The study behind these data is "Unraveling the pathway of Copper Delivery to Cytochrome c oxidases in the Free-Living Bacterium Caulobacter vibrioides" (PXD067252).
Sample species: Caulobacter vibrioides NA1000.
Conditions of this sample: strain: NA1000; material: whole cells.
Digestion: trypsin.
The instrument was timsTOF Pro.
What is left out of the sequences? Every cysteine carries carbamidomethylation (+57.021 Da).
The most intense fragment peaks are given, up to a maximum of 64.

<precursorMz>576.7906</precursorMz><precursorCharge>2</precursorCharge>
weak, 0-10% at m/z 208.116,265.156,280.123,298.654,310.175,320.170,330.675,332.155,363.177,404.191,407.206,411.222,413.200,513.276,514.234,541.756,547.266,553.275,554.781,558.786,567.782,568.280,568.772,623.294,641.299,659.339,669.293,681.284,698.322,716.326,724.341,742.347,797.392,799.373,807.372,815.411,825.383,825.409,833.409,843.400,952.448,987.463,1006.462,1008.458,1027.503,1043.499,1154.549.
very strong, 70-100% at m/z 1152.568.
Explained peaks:
m/z 310.175: y2
m/z 411.222: y3
m/z 659.339: y5
m/z 833.409: y7
m/z 320.170: b3
m/z 407.206: b4
m/z 641.299: b6
m/z 742.347: b7
m/z 843.400: b8
m/z 1006.462: b9
m/z 623.294: b6-H2O
m/z 724.341: b7-H2O
m/z 825.383: b8-H2O
m/z 413.200: b8-H2O(2+)
m/z 567.782: precursor-H2O(2+)
m/z 568.280: precursor-NH3(2+)
m/z 1152.568: precursor
Sequence: HS(-h2o)ISSFTTYK, probability 75%; HSIS(-h2o)SFTTYK, probability 5%
The site of the modification is ambiguous.
Precursor neutral mass: 1151.567 Da